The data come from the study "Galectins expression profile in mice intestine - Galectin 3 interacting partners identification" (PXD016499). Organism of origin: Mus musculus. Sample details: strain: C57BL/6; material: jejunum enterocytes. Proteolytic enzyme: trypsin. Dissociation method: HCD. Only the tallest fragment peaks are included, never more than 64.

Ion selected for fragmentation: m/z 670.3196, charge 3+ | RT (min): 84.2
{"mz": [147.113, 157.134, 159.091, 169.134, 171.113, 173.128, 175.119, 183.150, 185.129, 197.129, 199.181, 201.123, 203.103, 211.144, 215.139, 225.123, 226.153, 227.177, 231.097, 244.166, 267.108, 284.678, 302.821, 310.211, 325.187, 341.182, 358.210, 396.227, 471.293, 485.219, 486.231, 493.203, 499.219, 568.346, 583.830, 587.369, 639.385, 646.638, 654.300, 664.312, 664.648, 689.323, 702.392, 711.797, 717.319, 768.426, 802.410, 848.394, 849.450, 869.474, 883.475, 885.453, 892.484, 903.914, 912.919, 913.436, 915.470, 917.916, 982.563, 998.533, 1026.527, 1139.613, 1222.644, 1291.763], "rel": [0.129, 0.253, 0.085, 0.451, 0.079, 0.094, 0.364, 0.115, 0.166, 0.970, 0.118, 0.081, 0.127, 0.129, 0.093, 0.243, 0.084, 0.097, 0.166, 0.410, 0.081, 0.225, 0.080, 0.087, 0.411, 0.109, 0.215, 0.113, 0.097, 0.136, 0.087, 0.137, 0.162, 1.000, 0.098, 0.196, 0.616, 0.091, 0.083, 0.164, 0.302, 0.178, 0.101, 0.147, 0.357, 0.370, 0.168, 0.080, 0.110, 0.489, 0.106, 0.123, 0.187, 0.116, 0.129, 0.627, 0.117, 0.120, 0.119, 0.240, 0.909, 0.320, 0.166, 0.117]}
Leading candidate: ALEQFLQEYFDGNLKR plus a calcium ion in place of two protons (+37.947 Da), site not determined (40%)
Measured neutral mass: 2007.937 Da
Peak identities: a2 (157.134), y1 (175.119), b2 (185.129), y5 (587.369), y15+++ (646.638), y10++ (654.300), precursor-H2O+++ (664.312), precursor-NH3+++ (664.648), b6 (702.392), y13++ (848.394), y7 (849.450), y14-H2O++ (903.914), y14++ (912.919), b15++ (917.916)